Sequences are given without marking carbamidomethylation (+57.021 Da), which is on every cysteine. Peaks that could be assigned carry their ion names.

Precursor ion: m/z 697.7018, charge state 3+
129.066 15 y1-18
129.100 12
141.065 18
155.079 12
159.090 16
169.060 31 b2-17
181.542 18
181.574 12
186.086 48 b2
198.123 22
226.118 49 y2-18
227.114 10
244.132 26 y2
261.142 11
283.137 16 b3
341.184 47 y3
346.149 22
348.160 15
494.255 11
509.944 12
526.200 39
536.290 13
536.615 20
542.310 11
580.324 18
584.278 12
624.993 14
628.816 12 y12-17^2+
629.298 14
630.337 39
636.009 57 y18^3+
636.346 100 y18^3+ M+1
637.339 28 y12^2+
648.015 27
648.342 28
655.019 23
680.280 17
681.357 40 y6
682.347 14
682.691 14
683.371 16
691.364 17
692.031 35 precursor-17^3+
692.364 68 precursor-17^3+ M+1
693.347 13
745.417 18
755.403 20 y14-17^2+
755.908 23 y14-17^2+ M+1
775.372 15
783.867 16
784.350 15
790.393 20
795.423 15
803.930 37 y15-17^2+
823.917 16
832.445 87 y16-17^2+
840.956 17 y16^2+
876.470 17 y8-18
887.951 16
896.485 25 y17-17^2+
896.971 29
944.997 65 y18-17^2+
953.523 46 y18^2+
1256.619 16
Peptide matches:
* GQPQGPPRPPQGGRPSRPPQ: 90%
Mods: none; Chemical formula: C89H143N33O26; Calculated monoisotopic mass: 2090.0882 Da; Precursor mass error: -2.2 ppm; Bonds covered: 7 of 19; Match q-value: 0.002; Neutral mass: 2090.084 Da; Order taken from the database: G1-Q2, G5-R8, P9-R14, P15-R17, P19-Q20

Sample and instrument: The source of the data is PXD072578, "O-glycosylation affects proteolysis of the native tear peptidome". Sample organism: Homo sapiens. Sample details: material: tear fluid; extract: endogenous peptides (10 kDa filtrate). The peptides were not produced by a protease digestion step. Mass spectrometer Orbitrap Eclipse, fragmentation HCD.